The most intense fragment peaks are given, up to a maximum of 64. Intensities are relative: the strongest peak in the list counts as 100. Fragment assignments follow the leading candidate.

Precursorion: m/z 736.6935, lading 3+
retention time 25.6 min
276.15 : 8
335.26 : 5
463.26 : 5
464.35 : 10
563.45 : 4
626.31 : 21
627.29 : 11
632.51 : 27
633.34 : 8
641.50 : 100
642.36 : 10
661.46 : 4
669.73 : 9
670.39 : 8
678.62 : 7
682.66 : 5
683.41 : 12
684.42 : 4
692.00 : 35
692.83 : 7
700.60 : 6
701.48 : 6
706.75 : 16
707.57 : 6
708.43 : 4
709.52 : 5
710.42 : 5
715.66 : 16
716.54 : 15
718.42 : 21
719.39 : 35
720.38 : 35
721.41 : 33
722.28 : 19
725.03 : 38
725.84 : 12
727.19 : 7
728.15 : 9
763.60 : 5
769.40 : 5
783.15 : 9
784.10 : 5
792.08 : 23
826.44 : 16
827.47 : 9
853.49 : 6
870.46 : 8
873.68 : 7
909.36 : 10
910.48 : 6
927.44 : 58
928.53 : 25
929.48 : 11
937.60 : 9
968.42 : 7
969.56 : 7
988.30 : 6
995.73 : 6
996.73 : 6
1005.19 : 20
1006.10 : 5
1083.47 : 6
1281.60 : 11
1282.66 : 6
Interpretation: unassigned
Observed mass: 2207.059 Da

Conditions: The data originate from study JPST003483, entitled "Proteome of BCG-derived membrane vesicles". Taxonomy: Mycobacterium tuberculosis variant bovis BCG. Sample conditions: strain: BCG; material: membrane vesicles; extract: SDS-PAGE in-gel tryptic digest. Digestion of the proteins employed trypsin. Run on LTQ Orbitrap Velos Pro. Fragment tolerance: 0.5 m/z.